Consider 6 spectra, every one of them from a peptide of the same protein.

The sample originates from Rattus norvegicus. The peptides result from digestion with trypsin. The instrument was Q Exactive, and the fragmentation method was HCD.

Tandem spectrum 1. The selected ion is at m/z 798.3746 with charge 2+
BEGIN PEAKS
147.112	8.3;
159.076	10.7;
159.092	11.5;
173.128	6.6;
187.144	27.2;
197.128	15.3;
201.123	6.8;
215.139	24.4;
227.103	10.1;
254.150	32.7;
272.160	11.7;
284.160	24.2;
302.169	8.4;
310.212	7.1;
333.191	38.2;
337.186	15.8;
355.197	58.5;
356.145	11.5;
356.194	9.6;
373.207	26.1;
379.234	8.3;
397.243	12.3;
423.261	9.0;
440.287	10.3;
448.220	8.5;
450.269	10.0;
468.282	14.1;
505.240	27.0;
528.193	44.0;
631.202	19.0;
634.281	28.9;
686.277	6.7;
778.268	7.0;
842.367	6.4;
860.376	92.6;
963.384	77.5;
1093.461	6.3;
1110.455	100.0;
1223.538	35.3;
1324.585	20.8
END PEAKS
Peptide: ASLTLFCPEEGDWK
Confidence: confident, 99%
Alternative assignments: none
Fragment matches:
BEGIN PEAKS
147.112	8.3 (y1);
159.076	10.7 (b2);
159.092	11.5 (imm(W));
173.128	6.6 (SL-CO internal);
187.144	27.2 (LT-CO internal);
197.128	15.3 (LT-H2O internal);
201.123	6.8 (SL internal);
215.139	24.4 (LT internal);
227.103	10.1 (PE internal);
254.150	32.7 (b3-H2O);
272.160	11.7 (b3);
284.160	24.2 (SLT-H2O internal);
302.169	8.4 (SLT internal);
310.212	7.1 (none);
333.191	38.2 (y2);
337.186	15.8 (none);
355.197	58.5 (b4-H2O);
356.145	11.5 (PEE internal);
356.194	9.6 (none);
373.207	26.1 (b4);
379.234	8.3 (none);
397.243	12.3 (none);
423.261	9.0 (none);
440.287	10.3 (none);
448.220	8.5 (y3);
450.269	10.0 (none);
468.282	14.1 (b5-H2O);
505.240	27.0 (y4);
528.193	44.0 (PEEGD internal);
631.202	19.0 (none);
634.281	28.9 (y5);
686.277	6.7 (none);
778.268	7.0 (none);
842.367	6.4 (y7-H2O);
860.376	92.6 (y7);
963.384	77.5 (y8);
1093.461	6.3 (none);
1110.455	100.0 (y9);
1223.538	35.3 (y10);
1324.585	20.8 (y11)
END PEAKS

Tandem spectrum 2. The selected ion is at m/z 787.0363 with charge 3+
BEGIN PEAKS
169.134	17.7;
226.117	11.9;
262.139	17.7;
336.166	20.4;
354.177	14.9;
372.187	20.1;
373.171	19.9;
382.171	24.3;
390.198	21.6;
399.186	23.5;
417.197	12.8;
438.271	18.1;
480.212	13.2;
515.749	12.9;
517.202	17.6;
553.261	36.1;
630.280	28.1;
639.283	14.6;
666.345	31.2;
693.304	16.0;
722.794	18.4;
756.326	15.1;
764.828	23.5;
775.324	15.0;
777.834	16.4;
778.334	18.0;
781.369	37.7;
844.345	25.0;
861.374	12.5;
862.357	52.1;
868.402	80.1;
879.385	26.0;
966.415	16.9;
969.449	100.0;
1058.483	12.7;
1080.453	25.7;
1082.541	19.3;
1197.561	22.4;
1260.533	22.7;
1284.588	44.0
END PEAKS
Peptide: QGFSDKESPVSDLTSDLYQDK
Confidence: confident, 99%
Alternative assignments: none
Fragment matches:
BEGIN PEAKS
169.134	17.7 (none);
226.117	11.9 (none);
262.139	17.7 (y2);
336.166	20.4 (none);
354.177	14.9 (none);
372.187	20.1 (y3-H2O);
373.171	19.9 (y3-NH3);
382.171	24.3 (none);
390.198	21.6 (y3);
399.186	23.5 (PVSD internal);
417.197	12.8 (SDLT internal);
438.271	18.1 (none);
480.212	13.2 (b9-NH3++);
515.749	12.9 (none);
517.202	17.6 (b5-H2O);
553.261	36.1 (y4);
630.280	28.1 (b12-H2O++);
639.283	14.6 (b12++);
666.345	31.2 (y5);
693.304	16.0 (none);
722.794	18.4 (none);
756.326	15.1 (none);
764.828	23.5 (none);
775.324	15.0 (b7-NH3);
777.834	16.4 (none);
778.334	18.0 (none);
781.369	37.7 (y6);
844.345	25.0 (none);
861.374	12.5 (b8-H2O);
862.357	52.1 (b8-NH3);
868.402	80.1 (y7);
879.385	26.0 (b8);
966.415	16.9 (none);
969.449	100.0 (y8);
1058.483	12.7 (b10-NH3);
1080.453	25.7 (none);
1082.541	19.3 (y9);
1197.561	22.4 (y10);
1260.533	22.7 (b12-NH3);
1284.588	44.0 (y11)
END PEAKS

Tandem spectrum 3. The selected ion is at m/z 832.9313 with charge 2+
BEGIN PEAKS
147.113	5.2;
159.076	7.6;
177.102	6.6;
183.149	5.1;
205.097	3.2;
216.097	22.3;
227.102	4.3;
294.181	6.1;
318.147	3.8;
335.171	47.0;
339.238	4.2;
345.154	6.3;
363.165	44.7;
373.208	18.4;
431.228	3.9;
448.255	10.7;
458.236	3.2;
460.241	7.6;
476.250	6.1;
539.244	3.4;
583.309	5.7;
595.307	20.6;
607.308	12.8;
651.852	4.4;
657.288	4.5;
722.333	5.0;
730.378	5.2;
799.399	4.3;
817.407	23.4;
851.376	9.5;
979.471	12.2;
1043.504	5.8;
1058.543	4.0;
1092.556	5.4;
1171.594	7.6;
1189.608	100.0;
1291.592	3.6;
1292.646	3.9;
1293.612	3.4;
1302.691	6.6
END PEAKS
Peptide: SAGFIPIKEDFSPEK
Confidence: confident, 99%
Alternative assignments: none
Fragment matches:
BEGIN PEAKS
147.113	5.2 (y1);
159.076	7.6 (b2);
177.102	6.6 (GF-CO internal);
183.149	5.1 (none);
205.097	3.2 (GF internal);
216.097	22.3 (b3);
227.102	4.3 (PE internal);
294.181	6.1 (none);
318.147	3.8 (none);
335.171	47.0 (a4);
339.238	4.2 (PIK internal);
345.154	6.3 (b4-H2O);
363.165	44.7 (b4);
373.208	18.4 (y3);
431.228	3.9 (none);
448.255	10.7 (a5);
458.236	3.2 (b5-H2O);
460.241	7.6 (y4);
476.250	6.1 (b5);
539.244	3.4 (none);
583.309	5.7 (PIKED internal);
595.307	20.6 (y10++);
607.308	12.8 (y5);
651.852	4.4 (y11++);
657.288	4.5 (none);
722.333	5.0 (y6);
730.378	5.2 (PIKEDF internal);
799.399	4.3 (none);
817.407	23.4 (none);
851.376	9.5 (y7);
979.471	12.2 (y8);
1043.504	5.8 (none);
1058.543	4.0 (b10);
1092.556	5.4 (y9);
1171.594	7.6 (y10-H2O);
1189.608	100.0 (y10);
1291.592	3.6 (none);
1292.646	3.9 (b12);
1293.612	3.4 (none);
1302.691	6.6 (y11)
END PEAKS

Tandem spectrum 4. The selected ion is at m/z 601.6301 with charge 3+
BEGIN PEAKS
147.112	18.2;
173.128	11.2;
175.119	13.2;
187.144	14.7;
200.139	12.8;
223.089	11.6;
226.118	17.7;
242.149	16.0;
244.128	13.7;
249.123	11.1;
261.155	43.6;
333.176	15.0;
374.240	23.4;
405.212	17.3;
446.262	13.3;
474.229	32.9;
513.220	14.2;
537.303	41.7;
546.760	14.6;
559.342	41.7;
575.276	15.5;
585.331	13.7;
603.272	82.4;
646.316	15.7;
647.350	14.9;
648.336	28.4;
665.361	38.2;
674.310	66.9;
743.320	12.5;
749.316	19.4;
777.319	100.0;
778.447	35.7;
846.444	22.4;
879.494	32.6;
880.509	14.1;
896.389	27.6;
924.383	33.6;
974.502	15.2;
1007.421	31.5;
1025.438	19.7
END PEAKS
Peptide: RSTEEACFTLQYLNK
Confidence: confident, 99%
Alternative assignments: none
Fragment matches:
BEGIN PEAKS
147.112	18.2 (y1);
173.128	11.2 (none);
175.119	13.2 (none);
187.144	14.7 (none);
200.139	12.8 (none);
223.089	11.6 (none);
226.118	17.7 (none);
242.149	16.0 (LQ internal);
244.128	13.7 (y2-NH3);
249.123	11.1 (FT internal);
261.155	43.6 (y2);
333.176	15.0 (none);
374.240	23.4 (y3);
405.212	17.3 (LQY internal);
446.262	13.3 (none);
474.229	32.9 (b4);
513.220	14.2 (b9++);
537.303	41.7 (y4);
546.760	14.6 (none);
559.342	41.7 (none);
575.276	15.5 (a5);
585.331	13.7 (none);
603.272	82.4 (b5);
646.316	15.7 (a6);
647.350	14.9 (none);
648.336	28.4 (y5-NH3);
665.361	38.2 (y5);
674.310	66.9 (b6);
743.320	12.5 (none);
749.316	19.4 (none);
777.319	100.0 (b7);
778.447	35.7 (y6);
846.444	22.4 (none);
879.494	32.6 (y7);
880.509	14.1 (none);
896.389	27.6 (a8);
924.383	33.6 (b8);
974.502	15.2 (none);
1007.421	31.5 (b9-H2O);
1025.438	19.7 (b9)
END PEAKS

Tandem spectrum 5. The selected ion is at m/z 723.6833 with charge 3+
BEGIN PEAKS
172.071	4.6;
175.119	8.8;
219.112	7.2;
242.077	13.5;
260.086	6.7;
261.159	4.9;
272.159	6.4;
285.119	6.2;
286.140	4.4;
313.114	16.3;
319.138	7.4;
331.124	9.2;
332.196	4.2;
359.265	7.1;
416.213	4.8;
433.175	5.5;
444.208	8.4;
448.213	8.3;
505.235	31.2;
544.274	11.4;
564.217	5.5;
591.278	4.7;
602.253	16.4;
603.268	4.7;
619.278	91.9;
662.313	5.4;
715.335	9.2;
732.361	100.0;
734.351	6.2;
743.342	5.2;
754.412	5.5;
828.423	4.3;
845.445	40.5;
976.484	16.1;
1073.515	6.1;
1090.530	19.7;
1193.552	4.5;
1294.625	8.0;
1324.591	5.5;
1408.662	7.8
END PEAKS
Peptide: GDSALFAVNGFNMLINGGSER
Confidence: confident, 99%
Alternative assignments: none
Fragment matches:
BEGIN PEAKS
172.071	4.6 (NG internal);
175.119	8.8 (y1);
219.112	7.2 (FA internal);
242.077	13.5 (b3-H2O);
260.086	6.7 (b3);
261.159	4.9 (LF internal);
272.159	6.4 (SAL internal);
285.119	6.2 (none);
286.140	4.4 (none);
313.114	16.3 (b4-H2O);
319.138	7.4 (NGF internal);
331.124	9.2 (b4);
332.196	4.2 (ALF internal);
359.265	7.1 (none);
416.213	4.8 (a5);
433.175	5.5 (none);
444.208	8.4 (b5);
448.213	8.3 (y4);
505.235	31.2 (y5);
544.274	11.4 (none);
564.217	5.5 (none);
591.278	4.7 (b6);
602.253	16.4 (y6-NH3);
603.268	4.7 (none);
619.278	91.9 (y6);
662.313	5.4 (b7);
715.335	9.2 (y7-NH3);
732.361	100.0 (y7);
734.351	6.2 (none);
743.342	5.2 (none);
754.412	5.5 (none);
828.423	4.3 (y8-NH3);
845.445	40.5 (y8);
976.484	16.1 (y9);
1073.515	6.1 (none);
1090.530	19.7 (y10);
1193.552	4.5 (b12);
1294.625	8.0 (y12);
1324.591	5.5 (b13);
1408.662	7.8 (y13)
END PEAKS

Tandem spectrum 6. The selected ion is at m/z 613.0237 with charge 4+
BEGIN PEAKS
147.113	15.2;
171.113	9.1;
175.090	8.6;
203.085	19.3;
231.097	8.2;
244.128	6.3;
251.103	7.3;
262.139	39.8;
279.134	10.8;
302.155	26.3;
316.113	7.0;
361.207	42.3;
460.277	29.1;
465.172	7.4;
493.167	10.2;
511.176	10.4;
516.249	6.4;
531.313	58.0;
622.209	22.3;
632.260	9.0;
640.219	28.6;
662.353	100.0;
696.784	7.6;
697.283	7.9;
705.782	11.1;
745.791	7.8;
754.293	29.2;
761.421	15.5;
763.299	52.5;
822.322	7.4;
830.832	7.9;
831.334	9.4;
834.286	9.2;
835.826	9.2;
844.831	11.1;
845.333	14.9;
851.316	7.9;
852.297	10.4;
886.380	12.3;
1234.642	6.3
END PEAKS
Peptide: EEDHEPDKTEAEDYVMAVVDK
Confidence: confident, 99%
Alternative assignments: none
Fragment matches:
BEGIN PEAKS
147.113	15.2 (y1);
171.113	9.1 (AV internal);
175.090	8.6 (MA-CO internal);
203.085	19.3 (MA internal);
231.097	8.2 (a2);
244.128	6.3 (y2-H2O);
251.103	7.3 (none);
262.139	39.8 (y2);
279.134	10.8 (none);
302.155	26.3 (VMA internal);
316.113	7.0 (AED internal);
361.207	42.3 (y3);
460.277	29.1 (y4);
465.172	7.4 (none);
493.167	10.2 (b4-H2O);
511.176	10.4 (b4);
516.249	6.4 (none);
531.313	58.0 (y5);
622.209	22.3 (b5-H2O);
632.260	9.0 (b11-H2O++);
640.219	28.6 (b5);
662.353	100.0 (y6);
696.784	7.6 (b12-H2O++);
697.283	7.9 (b12-H2O++ isotope);
705.782	11.1 (b12++);
745.791	7.8 (none);
754.293	29.2 (b13-H2O++);
761.421	15.5 (y7);
763.299	52.5 (b13++);
822.322	7.4 (none);
830.832	7.9 (none);
831.334	9.4 (none);
834.286	9.2 (b7-H2O);
835.826	9.2 (b14-H2O++);
844.831	11.1 (b14++);
845.333	14.9 (b14++ isotope);
851.316	7.9 (none);
852.297	10.4 (b7);
886.380	12.3 (none);
1234.642	6.3 (none)
END PEAKS

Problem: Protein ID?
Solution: Microtubule-associated protein 1B (Map1b, P15205).